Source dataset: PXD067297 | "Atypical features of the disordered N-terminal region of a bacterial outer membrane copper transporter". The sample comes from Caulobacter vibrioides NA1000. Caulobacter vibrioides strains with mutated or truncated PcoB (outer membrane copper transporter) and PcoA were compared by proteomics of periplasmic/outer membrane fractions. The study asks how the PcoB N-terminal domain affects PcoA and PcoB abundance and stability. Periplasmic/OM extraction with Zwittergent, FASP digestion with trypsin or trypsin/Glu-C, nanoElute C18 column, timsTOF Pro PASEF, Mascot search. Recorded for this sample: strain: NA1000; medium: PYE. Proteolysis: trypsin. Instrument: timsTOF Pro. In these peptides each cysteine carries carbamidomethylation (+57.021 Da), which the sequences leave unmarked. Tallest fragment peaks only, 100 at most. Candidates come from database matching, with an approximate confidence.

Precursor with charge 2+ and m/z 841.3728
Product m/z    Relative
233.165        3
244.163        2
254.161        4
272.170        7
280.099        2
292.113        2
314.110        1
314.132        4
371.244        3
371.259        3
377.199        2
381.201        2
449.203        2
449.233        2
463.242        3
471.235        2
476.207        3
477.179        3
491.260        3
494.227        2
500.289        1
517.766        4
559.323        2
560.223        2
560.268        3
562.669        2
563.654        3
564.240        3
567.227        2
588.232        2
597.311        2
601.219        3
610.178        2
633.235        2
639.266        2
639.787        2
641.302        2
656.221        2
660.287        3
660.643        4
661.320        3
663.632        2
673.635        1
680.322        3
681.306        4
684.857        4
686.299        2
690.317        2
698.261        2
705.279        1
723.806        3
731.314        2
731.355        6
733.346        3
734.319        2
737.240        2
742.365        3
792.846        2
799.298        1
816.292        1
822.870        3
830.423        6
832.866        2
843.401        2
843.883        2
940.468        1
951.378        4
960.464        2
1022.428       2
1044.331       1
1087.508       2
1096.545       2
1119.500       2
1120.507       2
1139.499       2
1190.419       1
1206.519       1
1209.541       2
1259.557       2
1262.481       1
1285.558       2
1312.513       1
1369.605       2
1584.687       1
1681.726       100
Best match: PTDYSCQVACEVPR, fairly high
Modified residues: only the fixed ones; Molecular formula: C69H108N20O25S2; Calculated mass: 1680.7236 Da; Error: +4.4 ppm; Intensity explained: 16%; Bond coverage: 9 of 13; Species: Caulobacter vibrioides; Precursor neutral mass: 1680.731 Da; Termini: one end was not made by the enzyme
Peak identities: 272.170 [y2] | 371.244 [y3] | 500.289 [y4] | 731.355 [y6] | 830.423 [y7] | 1584.687 [y13] | 792.846 [y13++] | 314.132 [b3] | 564.240 [b5] | 951.378 [b8] | 1022.428 [b9] | 254.161 [y2-H2O] | 940.468 [y8-H2O] | 471.235 [y8-NH3++] | 832.866 [prec-NH3++]